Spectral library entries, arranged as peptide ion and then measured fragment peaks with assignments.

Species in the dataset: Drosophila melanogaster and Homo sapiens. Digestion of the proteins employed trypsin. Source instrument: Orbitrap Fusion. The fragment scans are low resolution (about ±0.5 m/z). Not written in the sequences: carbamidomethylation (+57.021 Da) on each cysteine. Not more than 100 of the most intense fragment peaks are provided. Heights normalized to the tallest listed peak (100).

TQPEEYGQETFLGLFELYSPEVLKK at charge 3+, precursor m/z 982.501
119.0	64	?
120.0	42	?
129.1	18	?
136.1	13	Imm-Y
169.0	8	?
186.0	11	?
195.0	34	y3++
201.2	8	?
202.1	12	a2+
213.1	12	b2-NH3+
227.1	24	?
228.1	8	?
230.1	100	b2+
231.1	12	?
242.1	10	?
244.0	9	?
277.1	22	?
280.0	7	?
311.1	9	?
315.1	8	?
328.1	7	?
356.1	30	?
357.2	11	?
369.1	7	?
371.0	7	?
388.3	13	y3+
390.1	16	?
413.1	7	?
426.2	11	?
428.1	9	a4+
467.1	8	?
487.2	10	y4+
501.1	7	?
519.2	12	?
526.3	7	?
532.2	15	?
560.1	8	?
585.1	10	b5+
591.1	8	?
601.1	9	?
626.4	20	?
637.2	9	?
654.0	8	?
658.4	8	?
663.0	9	?
669.1	8	?
670.2	8	?
672.4	10	?
677.5	11	?
683.0	9	?
688.2	8	?
690.2	9	?
696.1	9	?
708.2	10	?
713.3	40	y6+
714.3	11	y6+ 13C
721.4	9	?
741.1	9	?
756.5	12	?
784.2	9	?
788.2	13	?
800.4	40	y7+
801.4	24	y7+ 13C
802.3	9	?
810.2	9	?
816.1	9	?
821.3	10	?
823.3	8	?
833.2	16	?
844.3	9	?
850.4	8	?
900.5	17	?
906.4	58	y23+++
907.1	19	?
916.3	9	b8-NH3+
924.5	10	?
927.4	9	?
930.7	8	?
933.2	7	b8+
934.4	18	?
935.2	10	?
938.3	9	?
963.4	49	y8+
964.4	23	y8+ 13C
965.5	11	?
973.2	11	?
1009.4	12	?
1076.5	16	y9+
1077.5	13	y9+ 13C
1099.7	23	y19++
1129.3	8	?
1176.5	12	?
1181.2	15	y20++
1194.4	8	?
1195.4	8	?
1205.5	12	y10+
1206.4	8	y10+ 13C
1233.5	8	?
1245.4	8	y21++
1359.3	13	?
How sure: 0.99